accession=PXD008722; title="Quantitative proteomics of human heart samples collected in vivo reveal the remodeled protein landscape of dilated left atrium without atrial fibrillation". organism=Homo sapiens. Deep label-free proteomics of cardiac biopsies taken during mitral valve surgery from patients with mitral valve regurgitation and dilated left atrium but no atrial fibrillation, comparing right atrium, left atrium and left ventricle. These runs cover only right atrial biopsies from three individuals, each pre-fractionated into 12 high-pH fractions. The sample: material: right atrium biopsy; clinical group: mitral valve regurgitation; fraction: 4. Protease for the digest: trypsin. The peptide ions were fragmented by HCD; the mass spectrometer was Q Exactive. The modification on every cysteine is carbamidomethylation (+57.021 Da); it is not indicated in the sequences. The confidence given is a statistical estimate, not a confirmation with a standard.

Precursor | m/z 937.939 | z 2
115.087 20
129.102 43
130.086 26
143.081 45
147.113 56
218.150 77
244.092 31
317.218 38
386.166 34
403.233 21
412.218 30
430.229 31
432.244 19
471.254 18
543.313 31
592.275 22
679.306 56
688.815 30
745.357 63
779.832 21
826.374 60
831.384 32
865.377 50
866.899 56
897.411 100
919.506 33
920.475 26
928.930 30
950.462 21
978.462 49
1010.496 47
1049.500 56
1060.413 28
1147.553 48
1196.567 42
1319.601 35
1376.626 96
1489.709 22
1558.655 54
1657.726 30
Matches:
#1 AAAGDLGGDHLAFSCDVAK, probability 99%
Modified residues: only the fixed ones
Elemental formula: C79H123N23O28S
Explained intensity: 87%
Bond coverage: 15 of 18
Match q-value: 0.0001
From protein: 3-oxoacyl-[acyl-carrier-protein] reductase (CBR4, Q8N4T8)
Precursor neutral mass: 1873.863 Da
Order taken from the database: G4-D5, G8-D9
Fragment annotation: y1 147.113, y2 218.150, y3 317.218, y4 432.244, y5 592.275, y6 679.306, y7 826.374, y8 897.411, y9 1010.496, y10 1147.553, y12 1319.601, y13 1376.626, y13^2 688.815, y14 1489.709, y14^2 745.357, y16^2 831.384, y17^2 866.899, b2 143.081, b5 386.166, b10 865.377, b11 978.462, b12 1049.500, b13 1196.567, b16 1558.655, b16^2 779.832, b17 1657.726, y1-H2O 129.102, y1-NH3 130.086, a2 115.087, a11 950.462, parent-H2O^2 928.930, internal AGD 244.092